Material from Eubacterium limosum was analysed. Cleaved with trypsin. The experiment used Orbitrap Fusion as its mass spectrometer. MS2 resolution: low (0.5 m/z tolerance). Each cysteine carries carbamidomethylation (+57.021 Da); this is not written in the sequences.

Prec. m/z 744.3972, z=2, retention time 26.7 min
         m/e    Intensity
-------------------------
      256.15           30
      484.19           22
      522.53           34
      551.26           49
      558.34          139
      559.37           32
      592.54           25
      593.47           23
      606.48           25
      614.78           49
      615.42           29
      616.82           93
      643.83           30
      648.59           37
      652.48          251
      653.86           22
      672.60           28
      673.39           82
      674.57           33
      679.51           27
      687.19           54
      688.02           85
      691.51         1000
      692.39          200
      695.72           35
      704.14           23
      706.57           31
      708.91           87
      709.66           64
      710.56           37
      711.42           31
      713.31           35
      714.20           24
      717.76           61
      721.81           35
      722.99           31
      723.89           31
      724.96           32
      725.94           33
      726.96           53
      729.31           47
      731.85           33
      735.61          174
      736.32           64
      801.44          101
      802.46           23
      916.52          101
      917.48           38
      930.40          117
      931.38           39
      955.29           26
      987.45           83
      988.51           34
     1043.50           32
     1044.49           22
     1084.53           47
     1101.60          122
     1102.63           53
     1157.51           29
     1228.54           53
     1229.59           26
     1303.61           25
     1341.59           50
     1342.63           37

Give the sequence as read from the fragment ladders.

For the precursor at m/z 744.3972 in charge state 2+, the neutral mass is 1486.780 Da.

y ions, from the C-terminus, starting at water plus a proton (19.018):
y 558.34: +539.32 = a gap that this step does not resolve
y 673.39: +115.05 = D
y 801.44: +128.05 = K/Q
y 916.52: +115.08 = D
y 987.45: +70.93 = A
y 1101.60: +114.15 = N
y 1303.61: +202.01 = a gap that could be A + M, or D + S, or T + T
Remaining mass between the last y ion and MH+: 184.18 = a gap that could be A + L/I, or P + S

The b-ion series, read from the N-terminus, with a start of 1.007 (one proton):
b 256.15: +255.14 = a gap that could be R + V
b 687.19: +431.04 = a gap that this step does not resolve
b 930.40: +243.21 = a gap that could be D + K/Q, or E + N, or G + W, or R + S
b 1043.50: +113.10 = L/I
b 1157.51: +114.01 = N
b 1228.54: +71.03 = A
b 1341.59: +113.05 = L/I
Delta (MH+ - H2O - last b): 128.19 = K/Q

The complement of y 1303.61 lies 70.97 from b 256.15: A
The complement of y 1101.60 lies 131.04 from b 256.15: M

The steps fix <184.18>AMNAD(K/Q)DLNAL(K/Q), where a mass stands for residues that they leave open. L = Leu or Ile.

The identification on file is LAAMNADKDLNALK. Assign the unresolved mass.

LA accounts for the 184.18 gap (calc. 184.121).
The peptide's calculated mass is 1486.781 Da.

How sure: very high
Peak assignments:
m/z 256.15: b_3
m/z 484.19: b_5-NH3
m/z 551.26: y_10++
m/z 558.34: y_5
m/z 559.37: y_5 isotope
m/z 616.82: y_11++
m/z 652.48: y_12++
m/z 673.39: y_6
m/z 674.57: y_6 isotope
m/z 687.19: b_7
m/z 688.02: y_13++
m/z 735.61: precursor-H2O++
m/z 801.44: y_7
m/z 802.46: y_7 isotope
m/z 916.52: y_8
m/z 917.48: y_8 isotope
m/z 930.40: b_9
m/z 931.38: b_9 isotope
m/z 987.45: y_9
m/z 988.51: y_9 isotope
m/z 1043.50: b_10
m/z 1044.49: b_10 isotope
m/z 1084.53: y_10-NH3
m/z 1101.60: y_10
m/z 1102.63: y_10 isotope
m/z 1157.51: b_11
m/z 1228.54: b_12
m/z 1229.59: b_12 isotope
m/z 1303.61: y_12
m/z 1341.59: b_13
m/z 1342.63: b_13 isotope